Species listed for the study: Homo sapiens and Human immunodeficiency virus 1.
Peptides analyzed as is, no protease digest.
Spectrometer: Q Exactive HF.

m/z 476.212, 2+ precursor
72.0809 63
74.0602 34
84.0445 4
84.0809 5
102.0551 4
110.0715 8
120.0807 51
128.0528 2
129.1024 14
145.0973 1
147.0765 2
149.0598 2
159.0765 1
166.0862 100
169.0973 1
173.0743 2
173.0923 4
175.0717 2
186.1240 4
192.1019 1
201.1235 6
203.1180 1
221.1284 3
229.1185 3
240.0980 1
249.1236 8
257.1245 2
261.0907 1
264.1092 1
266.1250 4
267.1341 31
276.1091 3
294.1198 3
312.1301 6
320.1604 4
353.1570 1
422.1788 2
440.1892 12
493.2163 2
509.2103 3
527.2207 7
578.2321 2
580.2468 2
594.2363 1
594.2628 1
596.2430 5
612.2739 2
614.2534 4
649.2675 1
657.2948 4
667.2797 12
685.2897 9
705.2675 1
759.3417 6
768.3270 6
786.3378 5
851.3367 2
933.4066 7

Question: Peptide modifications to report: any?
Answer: Negative.

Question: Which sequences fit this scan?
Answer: SSHQSSATF
Confidence: 99%
Next best: none

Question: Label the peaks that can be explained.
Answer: y1 (166.0862); y2 (267.1341); b2 (175.0717); b3 (312.1301); b4 (440.1892); b5 (527.2207); b6 (614.2534); b7 (685.2897); b8 (786.3378); y2-H2O (249.1236); y3-H2O (320.1604); y7-H2O (759.3417); b3-H2O (294.1198); b4-H2O (422.1788); b5-H2O (509.2103); b6-H2O (596.2430); b7-H2O (667.2797); b8-H2O (768.3270); a2 (147.0765); a7 (657.2948); AT-CO internal (145.0973); SA internal (159.0765); AT internal (173.0923); HQ internal (266.1250); SHQ internal (353.1570); T immonium (74.0602); Q-NH3 immonium (84.0445); H immonium (110.0715); F immonium (120.0807)

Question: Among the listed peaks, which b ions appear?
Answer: b2, b3, b4, b5, b6, b7 and b8.